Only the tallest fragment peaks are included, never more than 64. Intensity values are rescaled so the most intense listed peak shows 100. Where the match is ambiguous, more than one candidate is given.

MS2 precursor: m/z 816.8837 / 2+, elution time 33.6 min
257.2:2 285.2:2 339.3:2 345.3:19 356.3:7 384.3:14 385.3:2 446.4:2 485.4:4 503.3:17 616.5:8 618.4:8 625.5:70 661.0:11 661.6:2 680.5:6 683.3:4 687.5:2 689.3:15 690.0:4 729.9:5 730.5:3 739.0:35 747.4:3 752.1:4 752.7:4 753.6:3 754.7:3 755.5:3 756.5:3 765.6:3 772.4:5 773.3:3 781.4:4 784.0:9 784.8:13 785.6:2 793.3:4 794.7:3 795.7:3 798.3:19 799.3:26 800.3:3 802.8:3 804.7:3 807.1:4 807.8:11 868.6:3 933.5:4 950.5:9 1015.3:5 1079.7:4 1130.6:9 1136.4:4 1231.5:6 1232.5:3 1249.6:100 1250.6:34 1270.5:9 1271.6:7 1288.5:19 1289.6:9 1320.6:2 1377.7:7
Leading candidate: GVVGAP[Oxidation]GEQGFDGTP[Oxidation]GR
Estimated confidence: moderate
Assigned peaks:
345.3 y(3)
446.4 y(4)
503.3 y(5)
618.4 y(6)
950.5 y(9)
1249.6 y(12)
625.5 y(12) 2+
1320.6 y(13)
661.0 y(13) 2+
1377.7 y(14)
689.3 y(14) 2+
739.0 y(15) 2+
384.3 b(5)
683.3 b(8)
868.6 b(10)
1130.6 b(12)
747.4 y(7)-H2O
933.5 y(9)-NH3
1231.5 y(12)-H2O
616.5 y(12)-H2O 2+
793.3 b(9)-H2O
1270.5 b(14)-H2O
285.2 a(4)
356.3 a(5)
807.8 prec-H2O 2+
385.3 b(5) isotope
1250.6 y(12) isotope

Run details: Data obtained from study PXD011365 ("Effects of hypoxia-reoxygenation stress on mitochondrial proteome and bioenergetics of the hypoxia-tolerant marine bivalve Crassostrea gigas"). Sample from Magallana gigas. The study asks how hypoxia-reoxygenation stress changes mitochondrial function and the mitochondrial proteome and phosphoproteome of the hypoxia-tolerant Pacific oyster. Gill mitochondria from oysters exposed to normoxia (control), 24 h hypoxia, or hypoxia followed by 1 h reoxygenation were analysed. Total mitochondrial proteome (n=3 per condition) and phosphoprotein-enriched fractions (n=5 per condition) were measured. Sample conditions: material: gill mitochondria. The enzyme used for digestion was trypsin. The method of fragmentation was CID. The fragment scans are low resolution (about ±0.5 m/z).